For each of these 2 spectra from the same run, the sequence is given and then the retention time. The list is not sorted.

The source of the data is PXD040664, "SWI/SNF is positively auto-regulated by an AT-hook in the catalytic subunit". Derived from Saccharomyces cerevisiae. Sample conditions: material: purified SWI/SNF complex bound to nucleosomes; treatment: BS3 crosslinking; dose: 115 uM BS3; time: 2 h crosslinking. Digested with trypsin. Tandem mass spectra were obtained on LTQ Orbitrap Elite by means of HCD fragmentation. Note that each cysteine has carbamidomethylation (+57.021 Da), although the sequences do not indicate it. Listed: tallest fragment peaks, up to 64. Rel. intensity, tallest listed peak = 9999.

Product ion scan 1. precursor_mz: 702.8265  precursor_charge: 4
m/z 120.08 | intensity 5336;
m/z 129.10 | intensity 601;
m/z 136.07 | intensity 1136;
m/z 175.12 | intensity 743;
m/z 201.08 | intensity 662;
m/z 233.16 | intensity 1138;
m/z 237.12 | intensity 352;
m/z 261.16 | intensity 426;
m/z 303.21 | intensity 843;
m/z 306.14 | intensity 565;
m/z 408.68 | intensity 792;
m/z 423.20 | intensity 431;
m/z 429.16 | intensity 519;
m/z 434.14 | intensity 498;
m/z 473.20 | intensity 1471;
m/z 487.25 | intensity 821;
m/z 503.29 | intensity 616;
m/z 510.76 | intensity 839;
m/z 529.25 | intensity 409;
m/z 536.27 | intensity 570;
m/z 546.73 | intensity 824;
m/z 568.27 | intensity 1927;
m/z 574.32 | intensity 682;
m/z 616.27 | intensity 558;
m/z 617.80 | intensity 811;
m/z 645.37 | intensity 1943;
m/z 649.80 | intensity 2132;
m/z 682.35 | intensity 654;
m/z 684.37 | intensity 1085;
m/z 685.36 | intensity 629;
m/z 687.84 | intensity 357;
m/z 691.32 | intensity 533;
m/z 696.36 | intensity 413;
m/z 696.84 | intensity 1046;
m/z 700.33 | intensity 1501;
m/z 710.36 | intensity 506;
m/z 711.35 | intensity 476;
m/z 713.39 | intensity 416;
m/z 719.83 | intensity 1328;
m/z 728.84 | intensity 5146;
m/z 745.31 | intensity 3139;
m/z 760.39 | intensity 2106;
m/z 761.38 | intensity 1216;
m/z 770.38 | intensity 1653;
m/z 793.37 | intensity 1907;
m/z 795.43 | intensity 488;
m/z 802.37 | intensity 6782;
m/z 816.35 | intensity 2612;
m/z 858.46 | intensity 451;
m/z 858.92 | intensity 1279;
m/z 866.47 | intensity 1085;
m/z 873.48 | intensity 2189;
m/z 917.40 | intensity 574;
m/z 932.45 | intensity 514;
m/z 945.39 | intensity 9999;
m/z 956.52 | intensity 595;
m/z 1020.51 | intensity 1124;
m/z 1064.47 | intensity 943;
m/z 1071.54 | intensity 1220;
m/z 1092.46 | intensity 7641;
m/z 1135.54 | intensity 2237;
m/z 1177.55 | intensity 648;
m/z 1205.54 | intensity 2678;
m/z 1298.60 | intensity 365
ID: RTDEGGEAEFIFGTYN(+0.98)M(+15.99)IDAAAEKR - 0.99
Peak annotations: 120.08 Imm-F, 136.07 Imm-Y, 175.12 y1+, 201.08 internal-EA, 233.16 internal-FI-CO, 261.16 internal-FI, 303.21 y2+, 306.14 internal-FGT, 408.68 b8++, 473.20 b9++, 503.29 y4+, 510.76 y9++, 536.27 y10-CH4SO++, 546.73 b10++, 568.27 y10++, 574.32 y5+, 616.27 b6+, 617.80 y11-CH4SO++, 645.37 y6+, 649.80 y11++, 691.32 y12-H2O++, 696.84 y13-CH4SO++, 700.33 y12++, 719.83 y13-H2O++, 728.84 y13++, 745.31 b7+, 760.39 y7+, 770.38 y14-CH4SO++, 793.37 y14-H2O++, 802.37 y14++, 816.35 b8+, 858.92 y15++, 873.48 y8+, 917.40 a9+, 932.45 y16++, 945.39 b9+, 956.52 y9-CH4SO+, 1020.51 y9+, 1064.47 a10+, 1071.54 y10-CH4SO+, 1092.46 b10+, 1135.54 y10+, 1177.55 a11+, 1205.54 b11+, 1298.60 y11+
Eluted at 47.9 min

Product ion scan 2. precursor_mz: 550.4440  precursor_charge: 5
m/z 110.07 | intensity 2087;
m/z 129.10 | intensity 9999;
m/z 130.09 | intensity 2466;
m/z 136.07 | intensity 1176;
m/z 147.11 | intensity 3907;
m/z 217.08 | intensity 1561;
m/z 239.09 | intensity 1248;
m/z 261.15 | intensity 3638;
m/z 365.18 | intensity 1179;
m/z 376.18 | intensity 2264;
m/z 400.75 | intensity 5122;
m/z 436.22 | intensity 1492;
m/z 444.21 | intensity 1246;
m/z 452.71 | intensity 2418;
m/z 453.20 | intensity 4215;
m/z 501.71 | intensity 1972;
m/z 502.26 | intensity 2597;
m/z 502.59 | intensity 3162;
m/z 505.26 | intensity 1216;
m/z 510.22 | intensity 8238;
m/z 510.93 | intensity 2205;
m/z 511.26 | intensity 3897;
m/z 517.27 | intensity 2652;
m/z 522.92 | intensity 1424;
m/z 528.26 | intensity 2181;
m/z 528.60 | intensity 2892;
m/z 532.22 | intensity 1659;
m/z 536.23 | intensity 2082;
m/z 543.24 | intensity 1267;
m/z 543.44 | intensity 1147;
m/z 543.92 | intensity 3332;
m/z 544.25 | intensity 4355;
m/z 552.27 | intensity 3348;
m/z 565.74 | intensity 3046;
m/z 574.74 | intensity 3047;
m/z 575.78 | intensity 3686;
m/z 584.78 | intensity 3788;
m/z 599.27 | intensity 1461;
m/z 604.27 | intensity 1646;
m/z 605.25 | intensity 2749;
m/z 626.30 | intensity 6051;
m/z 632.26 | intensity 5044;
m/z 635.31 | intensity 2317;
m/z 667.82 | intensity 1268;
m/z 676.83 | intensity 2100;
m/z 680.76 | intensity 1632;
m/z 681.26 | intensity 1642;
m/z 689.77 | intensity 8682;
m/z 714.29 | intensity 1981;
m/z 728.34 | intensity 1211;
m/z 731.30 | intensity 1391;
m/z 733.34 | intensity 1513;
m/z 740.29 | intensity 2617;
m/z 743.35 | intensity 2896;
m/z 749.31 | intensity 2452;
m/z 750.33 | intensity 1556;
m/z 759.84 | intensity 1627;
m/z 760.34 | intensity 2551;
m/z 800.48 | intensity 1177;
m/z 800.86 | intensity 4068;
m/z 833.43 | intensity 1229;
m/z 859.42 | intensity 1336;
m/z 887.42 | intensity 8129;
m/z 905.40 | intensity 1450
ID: KYDEITHPPSTTDDENGDKNDN(+0.98)GGK - 0.98
Peak annotations: 110.07 Imm-H, 129.10 y1-H2O+, 130.09 y1-NH3+, 136.07 Imm-Y, 147.11 y1+, 217.08 internal-TD, 261.15 y3+, 376.18 y4+, 444.21 b7++, 453.20 y9++, 501.71 y10-NH3++, 510.22 y10++, 536.23 b4+, 565.74 y11-H2O++, 574.74 y11++, 575.78 b10-H2O++, 584.78 b10++, 599.27 internal-PPSTTD, 605.25 y6+, 626.30 b11-H2O++, 632.26 y12++, 635.31 b11++, 676.83 b12-H2O++, 680.76 y13-H2O++, 681.26 y13-NH3++, 689.77 y13++, 733.34 y7+, 740.29 y14++, 743.35 b13++, 800.86 b14++, 859.42 a7+, 887.42 b7+, 905.40 y9+
Eluted at 18.2 min